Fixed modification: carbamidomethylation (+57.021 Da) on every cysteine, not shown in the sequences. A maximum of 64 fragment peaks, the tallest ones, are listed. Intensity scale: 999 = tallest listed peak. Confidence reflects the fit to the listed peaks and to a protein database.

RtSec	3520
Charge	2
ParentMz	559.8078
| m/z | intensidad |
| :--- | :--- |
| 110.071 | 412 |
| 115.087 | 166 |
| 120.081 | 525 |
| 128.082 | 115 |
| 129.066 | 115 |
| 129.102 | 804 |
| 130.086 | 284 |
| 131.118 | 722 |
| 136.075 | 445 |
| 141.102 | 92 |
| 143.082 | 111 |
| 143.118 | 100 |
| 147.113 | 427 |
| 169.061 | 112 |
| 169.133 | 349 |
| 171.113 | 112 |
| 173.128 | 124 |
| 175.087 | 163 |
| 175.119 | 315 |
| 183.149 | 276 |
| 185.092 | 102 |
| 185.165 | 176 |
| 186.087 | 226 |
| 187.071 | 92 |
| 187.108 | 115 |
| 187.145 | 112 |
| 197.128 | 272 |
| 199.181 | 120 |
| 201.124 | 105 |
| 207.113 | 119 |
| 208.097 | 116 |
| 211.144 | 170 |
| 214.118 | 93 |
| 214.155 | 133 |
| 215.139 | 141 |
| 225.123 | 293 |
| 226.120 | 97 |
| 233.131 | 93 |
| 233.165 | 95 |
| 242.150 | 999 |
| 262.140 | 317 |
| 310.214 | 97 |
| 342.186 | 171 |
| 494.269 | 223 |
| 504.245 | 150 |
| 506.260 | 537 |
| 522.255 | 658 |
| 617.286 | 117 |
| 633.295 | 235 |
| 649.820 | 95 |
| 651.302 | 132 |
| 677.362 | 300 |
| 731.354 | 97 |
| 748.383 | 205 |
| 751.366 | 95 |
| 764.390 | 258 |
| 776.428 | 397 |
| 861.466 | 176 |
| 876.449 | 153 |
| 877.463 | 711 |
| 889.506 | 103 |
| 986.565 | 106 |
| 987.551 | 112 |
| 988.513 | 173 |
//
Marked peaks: 147.11 -> y1+ +K | 262.14 -> y2+ +D | 522.26 -> y4+ +P[Oxidation]F | 651.30 -> y5+ +E | 764.39 -> y6+ +L | 877.46 -> y7+ +L | 242.15 -> b2+ +LQ | 129.10 -> y1-H2O+ | 130.09 -> y1-NH3+ | 504.25 -> y4-H2O+ | 633.30 -> y5-H2O+ | 988.51 -> y8-NH3+ | 494.27 -> y8-H2O++ | 225.12 -> b2-NH3+ | 214.16 -> a2+ | 120.08 -> imm F
Shortlist:
  LQLLEP[Oxidation]FDK (confidence 75%)
Precursor neutral mass: 1117.601 Da

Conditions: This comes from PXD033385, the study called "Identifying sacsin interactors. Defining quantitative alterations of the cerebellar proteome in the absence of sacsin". Species in the dataset: Homo sapiens and Mus musculus. The sample: strain: C57BL/6; material: cerebellum; genotype: wild type; extract: whole tissue lysate (8 M urea); method: Orbitrap Exploris 480. Proteolysis was carried out with trypsin. Fragmentation: HCD.